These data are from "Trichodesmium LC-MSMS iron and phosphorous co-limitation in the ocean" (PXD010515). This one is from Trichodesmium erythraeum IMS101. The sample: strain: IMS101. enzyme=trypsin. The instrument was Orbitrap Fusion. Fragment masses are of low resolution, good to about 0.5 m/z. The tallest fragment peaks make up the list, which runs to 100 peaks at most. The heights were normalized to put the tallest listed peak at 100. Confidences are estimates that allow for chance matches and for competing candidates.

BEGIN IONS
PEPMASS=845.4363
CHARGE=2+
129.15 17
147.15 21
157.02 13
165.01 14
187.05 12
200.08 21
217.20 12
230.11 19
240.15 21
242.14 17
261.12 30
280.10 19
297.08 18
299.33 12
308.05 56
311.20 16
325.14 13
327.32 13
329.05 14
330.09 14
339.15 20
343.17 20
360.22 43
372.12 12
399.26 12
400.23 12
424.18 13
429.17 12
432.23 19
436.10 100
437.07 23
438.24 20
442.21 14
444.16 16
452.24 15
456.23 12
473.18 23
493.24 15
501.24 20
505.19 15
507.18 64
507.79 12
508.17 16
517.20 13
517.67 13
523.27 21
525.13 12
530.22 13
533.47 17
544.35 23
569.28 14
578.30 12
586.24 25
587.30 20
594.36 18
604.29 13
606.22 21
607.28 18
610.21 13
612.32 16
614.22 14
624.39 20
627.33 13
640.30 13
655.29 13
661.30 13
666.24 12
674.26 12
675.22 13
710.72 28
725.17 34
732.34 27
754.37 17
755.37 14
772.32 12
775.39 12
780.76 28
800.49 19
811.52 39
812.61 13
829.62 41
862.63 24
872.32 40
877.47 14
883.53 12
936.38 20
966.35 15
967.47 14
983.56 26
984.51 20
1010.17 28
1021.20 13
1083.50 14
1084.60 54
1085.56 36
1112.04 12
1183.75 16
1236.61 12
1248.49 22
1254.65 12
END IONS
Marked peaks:
147.15: y1
261.12: y2
360.22: y3
473.18: y4
544.35: y5
754.37: y7
811.52: y8
983.56: y10
1084.60: y11
1183.75: y12
1254.65: y13
308.05: b2
436.10: b3
507.18: b4
606.22: b5
936.38: b9
343.17: y3-NH3
456.23: y4-NH3
280.10: a2
578.30: a5
437.07: b3 M+1
812.61: y8 M+1
984.51: y10 M+1
1085.56: y11 M+1
Match: M(+15.99)C(+57.02)QAVTTAGPIAIVNK
Reliability: 99%
Mods: oxidation on M1 and carbamidomethylation on C2
Precursor error: -0.5 ppm
Matched intensity: 36%
Organism: Trichodesmium erythraeum
Precursor neutral mass: 1688.858 Da
Stretches of unproven order: M1-C2, T7-A8, P10-I11